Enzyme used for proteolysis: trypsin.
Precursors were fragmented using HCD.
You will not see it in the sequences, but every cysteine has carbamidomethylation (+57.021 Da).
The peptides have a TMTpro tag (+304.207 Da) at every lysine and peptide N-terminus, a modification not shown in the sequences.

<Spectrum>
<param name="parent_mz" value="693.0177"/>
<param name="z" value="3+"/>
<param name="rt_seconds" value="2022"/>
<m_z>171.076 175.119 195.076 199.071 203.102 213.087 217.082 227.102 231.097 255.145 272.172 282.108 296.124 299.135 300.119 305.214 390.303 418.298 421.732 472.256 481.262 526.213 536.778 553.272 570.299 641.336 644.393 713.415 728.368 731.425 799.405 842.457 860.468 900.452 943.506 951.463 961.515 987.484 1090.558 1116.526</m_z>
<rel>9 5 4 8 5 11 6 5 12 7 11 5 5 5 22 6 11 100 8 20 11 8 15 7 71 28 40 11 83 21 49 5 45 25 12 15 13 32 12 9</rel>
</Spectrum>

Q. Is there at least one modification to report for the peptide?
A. None.

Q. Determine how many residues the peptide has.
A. Length: 17 residues.

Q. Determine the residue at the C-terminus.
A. Arginine [R].

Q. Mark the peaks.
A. y1 175.12, ES-H2O internal 199.07, ET-CO internal 203.10, ET-H2O internal 213.09, ES internal 217.08, PE internal 227.10, ET internal 231.10, y2-NH3 255.15, y2 272.17, PNS internal 299.14, cleaved tag 305.21, a1 390.30, b1 418.30, y5-NH3 553.27, y5 570.30, y6 641.34, b3 644.39, b4-H2O 713.42, y7 728.37, b4 731.43, y8 799.41, b5-H2O 842.46, b5 860.47, y9 900.45, b6-H2O 943.51, b6 961.52, y10 987.48, b7 1090.56, y11 1116.53

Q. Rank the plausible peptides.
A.
#1 IPESETESTASAPNSPR, 99%

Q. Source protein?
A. Son of sevenless homolog 1 (Sos1, Q62245), residues 1068 to 1084 (other genes whose proteins hold it: 1).